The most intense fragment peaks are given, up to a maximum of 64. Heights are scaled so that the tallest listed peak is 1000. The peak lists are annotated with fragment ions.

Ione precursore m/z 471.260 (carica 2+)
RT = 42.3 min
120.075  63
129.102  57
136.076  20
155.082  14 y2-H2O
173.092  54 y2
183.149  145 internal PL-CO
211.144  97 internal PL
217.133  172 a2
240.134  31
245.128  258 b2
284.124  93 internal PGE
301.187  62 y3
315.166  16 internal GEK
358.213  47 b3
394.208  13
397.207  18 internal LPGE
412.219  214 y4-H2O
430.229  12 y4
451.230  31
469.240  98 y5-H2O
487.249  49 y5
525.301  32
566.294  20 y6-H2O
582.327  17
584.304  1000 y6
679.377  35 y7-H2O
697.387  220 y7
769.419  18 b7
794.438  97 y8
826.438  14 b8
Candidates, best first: {"FPLPGEKGP": 0.99}
Chemical formula: C45H68N10O12
Intensity explained: 91%
Bond coverage: 8 of 8
Protein: Mini-chromosome maintenance complex-binding protein (MCMBP, Q9BTE3)

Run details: Taxonomy: Homo sapiens. Sample conditions: strain: C1R.B*35:01; material: B-lymphoblastoid cells; genotype: transfected with HLA-B*35:01; treatment: uninfected; extract: HLA class I peptides immunopurified with W6/32 antibody; fraction: pool 6. Proteolytic digestion was not part of the sample preparation. Acquisition was done on Q Exactive.